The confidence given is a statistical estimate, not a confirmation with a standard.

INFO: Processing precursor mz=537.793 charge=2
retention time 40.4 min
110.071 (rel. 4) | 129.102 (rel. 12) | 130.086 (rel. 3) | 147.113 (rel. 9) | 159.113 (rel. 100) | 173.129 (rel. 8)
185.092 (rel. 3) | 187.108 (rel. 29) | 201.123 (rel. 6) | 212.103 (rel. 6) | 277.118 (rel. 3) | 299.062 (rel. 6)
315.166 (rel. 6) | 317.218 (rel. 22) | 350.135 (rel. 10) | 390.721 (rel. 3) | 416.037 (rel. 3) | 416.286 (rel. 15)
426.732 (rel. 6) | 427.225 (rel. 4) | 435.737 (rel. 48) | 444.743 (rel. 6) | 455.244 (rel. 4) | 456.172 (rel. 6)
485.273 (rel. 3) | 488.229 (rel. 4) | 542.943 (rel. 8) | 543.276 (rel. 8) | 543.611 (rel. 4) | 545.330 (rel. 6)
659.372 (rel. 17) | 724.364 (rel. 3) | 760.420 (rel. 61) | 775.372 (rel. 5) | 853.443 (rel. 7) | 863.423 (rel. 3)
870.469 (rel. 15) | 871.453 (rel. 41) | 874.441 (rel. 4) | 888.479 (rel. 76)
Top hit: SVQTNEVGLK, probability 99%
Explained intensity: 80%
Fragment assignments:
y1 +K 147.113
y3 +GL 317.218
y4 +V 416.286
y5 +E 545.330
y6 +N 659.372
y7 +T 760.420
y8 +Q 888.479
y8 2+ 444.743
b2 +SV 187.108
b3 +Q 315.166
y1-H2O 129.102
y1-NH3 130.086
y8-H2O 870.469
y8-NH3 871.453
y8-H2O 2+ 435.737
y9-H2O 2+ 485.273
a2 159.113

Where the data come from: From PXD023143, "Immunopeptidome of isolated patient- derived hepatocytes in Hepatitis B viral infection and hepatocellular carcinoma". The biological material was derived from Homo sapiens. Recorded for this sample: extract: HLA-I bound peptides (immunoprecipitation). No protease was used to prepare these peptides. Data were collected with HCD fragmentation on Orbitrap Fusion Lumos.